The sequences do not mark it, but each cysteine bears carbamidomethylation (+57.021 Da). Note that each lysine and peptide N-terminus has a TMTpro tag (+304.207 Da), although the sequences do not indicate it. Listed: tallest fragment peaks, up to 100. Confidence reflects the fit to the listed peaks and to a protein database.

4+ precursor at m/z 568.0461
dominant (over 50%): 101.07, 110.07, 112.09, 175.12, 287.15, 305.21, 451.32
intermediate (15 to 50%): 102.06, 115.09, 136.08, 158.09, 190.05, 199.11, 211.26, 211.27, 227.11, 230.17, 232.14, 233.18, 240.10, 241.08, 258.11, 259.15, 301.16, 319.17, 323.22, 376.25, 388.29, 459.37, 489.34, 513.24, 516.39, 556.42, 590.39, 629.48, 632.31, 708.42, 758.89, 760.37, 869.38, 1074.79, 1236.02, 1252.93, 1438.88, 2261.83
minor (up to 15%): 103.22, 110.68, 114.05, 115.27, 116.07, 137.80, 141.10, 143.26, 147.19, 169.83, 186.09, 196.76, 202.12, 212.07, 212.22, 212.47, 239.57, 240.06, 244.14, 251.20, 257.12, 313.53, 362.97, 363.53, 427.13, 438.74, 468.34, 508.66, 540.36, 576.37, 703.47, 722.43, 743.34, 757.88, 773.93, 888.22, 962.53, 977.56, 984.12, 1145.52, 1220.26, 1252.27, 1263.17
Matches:
1. ALSRQEM(+15.99)QEVQSSRSGR, 0.99
Modified residues: oxidation on M7
Precursor mass error: -0.5 ppm
Matched intensity: 28%
Bond coverage: 8 of 16
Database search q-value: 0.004
Measured neutral mass: 2268.155 Da
Ions assigned: immonium Q (101.07) | immonium E (102.06) | immonium R-NH3 (112.09) | y1-NH3 (158.09) | y1 (175.12) | y2 (232.14) | y3-H2O (301.16) | whole tag (305.21) | y3 (319.17) | b1 (376.25) | y8++ (438.74) | b2 (489.34) | y13+++ (513.24) | b3 (576.37) | y6-NH3 (632.31) | y7-NH3 (760.37)

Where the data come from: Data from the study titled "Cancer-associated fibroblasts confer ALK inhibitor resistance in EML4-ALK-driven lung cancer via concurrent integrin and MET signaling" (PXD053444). The sample was taken from Homo sapiens. Conditions of this sample: run type: fraction series; extract: whole proteome (no phospho-enrichment); tmt channels: vehicle (DMSO) or ALK inhibitor (AL1), monoculture or coculture with fibroblasts, 4 replicates each; fraction: 11. The protease here was trypsin. Note that the data were acquired on Q Exactive with HCD fragmentation.